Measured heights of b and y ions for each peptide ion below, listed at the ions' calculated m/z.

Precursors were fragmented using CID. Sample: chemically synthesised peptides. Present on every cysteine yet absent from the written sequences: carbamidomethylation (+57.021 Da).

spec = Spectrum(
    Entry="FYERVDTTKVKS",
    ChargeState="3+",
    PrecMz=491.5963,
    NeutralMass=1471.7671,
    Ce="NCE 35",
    peaks={234.145: (4, "y2+"), 281.682: (3, "y5++"), 298.645: (4, "b4++"), 311.139: (11, "b2+"), 332.205: (25, "y6++"), 333.213: (5, "y3+"), 348.179: (2, "b5++"), 389.719: (4, "y7++"), 405.693: (11, "b6++"), 439.253: (23, "y8++"), 440.182: (15, "b3+"), 456.217: (38, "b7++"), 461.308: (13, "y4+"), 506.740: (1, "b8++"), 517.304: (14, "y9++"), 562.356: (9, "y5+"), 570.788: (7, "b9++"), 581.825: (91, "y10++"), 596.283: (2, "b4+"), 620.322: (15, "b10++"), 663.404: (100, "y6+"), 684.370: (44, "b11++"), 695.351: (3, "b5+"), 778.430: (3, "y7+"), 810.378: (22, "b6+"), 877.499: (2, "y8+"), 911.426: (4, "b7+"), 1012.473: (2, "b8+"), 1140.568: (3, "b9+")}
)

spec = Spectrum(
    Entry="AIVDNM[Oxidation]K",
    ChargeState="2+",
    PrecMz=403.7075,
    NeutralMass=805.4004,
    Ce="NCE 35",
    peaks={147.113: (6, "y1+"), 185.128: (18, "b2+"), 262.113: (2, "y4++"), 284.197: (3, "b3+"), 294.148: (9, "y2+"), 311.647: (4, "y5++"), 368.189: (7, "y6++"), 513.267: (3, "b5+"), 523.218: (2, "y4+"), 622.286: (100, "y5+"), 660.302: (7, "b6+"), 735.371: (10, "y6+")}
)

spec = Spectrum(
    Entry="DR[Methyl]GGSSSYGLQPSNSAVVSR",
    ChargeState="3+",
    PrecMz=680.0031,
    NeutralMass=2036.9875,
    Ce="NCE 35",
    peaks={262.151: (6, "y2+"), 287.633: (1, "b6++"), 361.219: (7, "y3+"), 412.680: (1, "b8++"), 441.191: (4, "b9++"), 458.746: (66, "y9++"), 460.288: (5, "y4+"), 497.733: (42, "b10++"), 522.775: (14, "y10++"), 531.325: (3, "y5+"), 561.762: (82, "b11++"), 574.258: (5, "b6+"), 579.317: (3, "y11++"), 607.828: (4, "y12++"), 610.289: (3, "b12++"), 618.357: (5, "y6+"), 653.805: (4, "b13++"), 661.290: (8, "b7+"), 710.826: (3, "b14++"), 732.400: (4, "y7+"), 754.342: (4, "b15++"), 789.861: (6, "b16++"), 819.432: (3, "y8+"), 824.353: (9, "b8+"), 839.395: (18, "b17++"), 881.375: (13, "b9+"), 888.929: (13, "b18++"), 916.485: (100, "y9+"), 932.445: (3, "b19++"), 994.459: (10, "b10+"), 1044.543: (9, "y10+"), 1122.517: (26, "b11+")}
)

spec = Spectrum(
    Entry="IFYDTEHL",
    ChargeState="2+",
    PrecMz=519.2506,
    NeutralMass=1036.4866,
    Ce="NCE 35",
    peaks={261.160: (33, "b2+"), 269.161: (3, "y2+"), 389.174: (2, "y6++"), 398.203: (1, "y3+"), 424.223: (4, "b3+"), 453.703: (3, "b7++"), 462.709: (3, "y7++"), 499.251: (4, "y4+"), 539.250: (2, "b4+"), 614.278: (11, "y5+"), 640.298: (2, "b5+"), 777.341: (100, "y6+"), 924.410: (8, "y7+")}
)

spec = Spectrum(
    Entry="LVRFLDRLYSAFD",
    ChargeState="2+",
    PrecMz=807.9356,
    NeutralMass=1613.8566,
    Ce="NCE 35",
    peaks={281.113: (4, "y2+"), 352.150: (2, "y3+"), 369.261: (4, "b3+"), 439.182: (2, "y4+"), 450.774: (7, "b7++"), 493.733: (1, "y8++"), 507.316: (3, "b8++"), 516.329: (4, "b4+"), 550.275: (4, "y9++"), 588.848: (13, "b9++"), 602.246: (5, "y5+"), 623.809: (8, "y10++"), 629.413: (7, "b5+"), 632.364: (7, "b10++"), 667.883: (20, "b11++"), 701.859: (5, "y11++"), 715.330: (5, "y6+"), 741.417: (55, "b12++"), 744.440: (100, "b6+"), 751.394: (46, "y12++"), 871.431: (82, "y7+"), 900.541: (3, "b7+"), 986.458: (4, "y8+"), 1013.625: (2, "b8+"), 1099.542: (3, "y9+"), 1246.610: (14, "y10+"), 1334.758: (2, "b11+")}
)

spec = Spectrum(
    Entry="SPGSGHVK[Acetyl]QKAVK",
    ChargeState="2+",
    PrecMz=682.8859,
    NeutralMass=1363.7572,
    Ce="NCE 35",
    peaks={242.114: (1, "b3+"), 246.181: (4, "y2+"), 311.651: (1, "b7++"), 317.218: (11, "y3+"), 386.167: (2, "b5+"), 445.313: (9, "y4+"), 490.306: (3, "y8++"), 518.817: (12, "y9++"), 523.226: (5, "b6+"), 524.780: (13, "b10++"), 560.299: (32, "b11++"), 562.333: (30, "y10++"), 573.372: (12, "y5+"), 590.844: (78, "y11++"), 609.833: (100, "b12++"), 622.294: (16, "b7+"), 639.370: (21, "y12++"), 743.477: (28, "y6+"), 792.400: (13, "b8+"), 842.546: (15, "y7+"), 920.458: (18, "b9+"), 979.605: (7, "y8+"), 1036.626: (8, "y9+"), 1048.553: (11, "b10+"), 1119.591: (5, "b11+"), 1123.658: (4, "y10+"), 1180.680: (4, "y11+"), 1218.659: (7, "b12+")}
)

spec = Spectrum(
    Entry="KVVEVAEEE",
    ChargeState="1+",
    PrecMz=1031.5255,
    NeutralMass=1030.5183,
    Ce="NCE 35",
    peaks={456.282: (7, "b4+"), 555.350: (25, "b5+"), 626.387: (15, "b6+"), 705.294: (2, "y6+"), 755.430: (47, "b7+"), 804.362: (4, "y7+"), 884.472: (100, "b8+")}
)

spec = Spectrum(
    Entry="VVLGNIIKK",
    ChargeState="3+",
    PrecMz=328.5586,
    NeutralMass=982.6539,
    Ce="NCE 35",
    peaks={199.144: (15, "b2+"), 336.724: (4, "y6++"), 393.266: (100, "y7++"), 442.800: (10, "y8++")}
)